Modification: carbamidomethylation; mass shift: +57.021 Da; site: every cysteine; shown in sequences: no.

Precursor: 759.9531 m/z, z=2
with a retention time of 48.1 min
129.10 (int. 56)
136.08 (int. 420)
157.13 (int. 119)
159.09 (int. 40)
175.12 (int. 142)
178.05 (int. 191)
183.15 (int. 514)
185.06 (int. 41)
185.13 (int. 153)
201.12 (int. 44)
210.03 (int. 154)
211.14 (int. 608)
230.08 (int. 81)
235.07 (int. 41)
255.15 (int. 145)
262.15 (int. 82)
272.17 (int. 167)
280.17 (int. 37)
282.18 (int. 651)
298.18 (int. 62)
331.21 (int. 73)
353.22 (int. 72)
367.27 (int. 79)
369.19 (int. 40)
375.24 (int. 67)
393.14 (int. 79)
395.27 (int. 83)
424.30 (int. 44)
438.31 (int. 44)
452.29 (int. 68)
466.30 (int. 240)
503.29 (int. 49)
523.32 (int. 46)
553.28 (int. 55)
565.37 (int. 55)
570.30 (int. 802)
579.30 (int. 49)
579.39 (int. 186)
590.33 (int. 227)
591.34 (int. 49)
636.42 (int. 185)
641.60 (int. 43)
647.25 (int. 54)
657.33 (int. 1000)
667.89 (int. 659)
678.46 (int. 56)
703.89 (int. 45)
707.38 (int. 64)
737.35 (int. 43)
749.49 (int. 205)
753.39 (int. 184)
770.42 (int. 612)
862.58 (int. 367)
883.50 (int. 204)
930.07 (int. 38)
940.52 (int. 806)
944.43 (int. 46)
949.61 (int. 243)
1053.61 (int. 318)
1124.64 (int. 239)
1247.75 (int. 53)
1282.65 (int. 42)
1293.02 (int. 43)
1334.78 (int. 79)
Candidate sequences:
- AIPLALGLLSPSNPR	99%
Mods: none
Chemical formula: C69H119N19O19
Monoisotopic mass: 1517.8930 Da
Bonds covered: 11 of 14
Species: Dictyostelium discoideum
Observed mass: 1517.892 Da
Residues the ladder does not order: A1-I2, P11-N13
Ion assignments:
* 175.12 = y1 +R
* 272.17 = y2 +P
* 570.30 = y5 +PSN
* 657.33 = y6 +S
* 770.42 = y7 +L
* 883.50 = y8 +L
* 940.52 = y9 +G
* 1053.61 = y10 +L
* 1124.64 = y11 +A
* 1334.78 = y13 +PL
* 667.89 = y13²⁺
* 185.13 = b2 +AI
* 282.18 = b3 +P
* 395.27 = b4 +L
* 466.30 = b5 +A
* 579.39 = b6 +L
* 636.42 = b7 +G
* 749.49 = b8 +L
* 862.58 = b9 +L
* 949.61 = b10 +S
* 1247.75 = b13 +PSN
* 255.15 = y2-NH3
* 369.19 = y3-NH3
* 553.28 = y5-NH3
* 753.39 = y7-NH3
* 157.13 = a2
* 367.27 = a4
* 438.31 = a5
* 183.15 = int IP-CO
* 201.12 = int LS
* 211.14 = int IP
* 280.17 = int LSP-H2O
* 298.18 = int LSP
* 452.29 = int PLALG
* 565.37 = int PLALGL

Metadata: The material is from Dictyostelium discoideum. Protein cleavage by trypsin. Recorded with HCD fragmentation (instrument: Q Exactive Plus).